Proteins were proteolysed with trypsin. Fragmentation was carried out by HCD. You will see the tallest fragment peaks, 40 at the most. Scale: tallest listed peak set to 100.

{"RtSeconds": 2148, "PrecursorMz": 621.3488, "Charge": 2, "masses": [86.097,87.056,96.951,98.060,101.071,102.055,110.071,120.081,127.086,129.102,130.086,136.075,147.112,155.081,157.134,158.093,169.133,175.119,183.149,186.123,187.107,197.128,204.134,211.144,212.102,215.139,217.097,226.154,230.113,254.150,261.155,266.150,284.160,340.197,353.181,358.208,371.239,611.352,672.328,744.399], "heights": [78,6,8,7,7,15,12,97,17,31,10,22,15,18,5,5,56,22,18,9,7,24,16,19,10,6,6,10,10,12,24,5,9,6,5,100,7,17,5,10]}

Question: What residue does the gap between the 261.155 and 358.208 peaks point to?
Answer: The peaks are 97.053 apart, matching proline (P) with residue mass 97.053.

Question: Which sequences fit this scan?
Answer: IPVSSFPGVPGGK 99%

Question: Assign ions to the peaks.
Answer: y4 = 358.208; imm(F) = 120.081; imm(L/I) = 86.097; int. PV-CO = 169.133; y1-H2O = 129.102; y3 = 261.155; int. PV = 197.128; b2 = 211.144; int. PG = 155.081; a2 = 183.149; int. PG-CO = 127.086; y7 = 611.352; y2 = 204.134; y1 = 147.112; int. PGV = 254.150; y1-NH3 = 130.086; int. PGG = 212.102; int. PVS = 284.160; y2-H2O = 186.123; y2-NH3 = 187.107; y4-H2O = 340.197; int. PVS-H2O = 266.150

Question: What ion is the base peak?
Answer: Identity of m/z 358.208: y4 - the last 4 residues (PGGK), charge 1+.

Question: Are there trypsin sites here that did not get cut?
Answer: No missed cleavages.

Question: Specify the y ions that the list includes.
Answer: y1, y2, y3, y4 and y7.

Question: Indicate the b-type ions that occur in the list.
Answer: b2.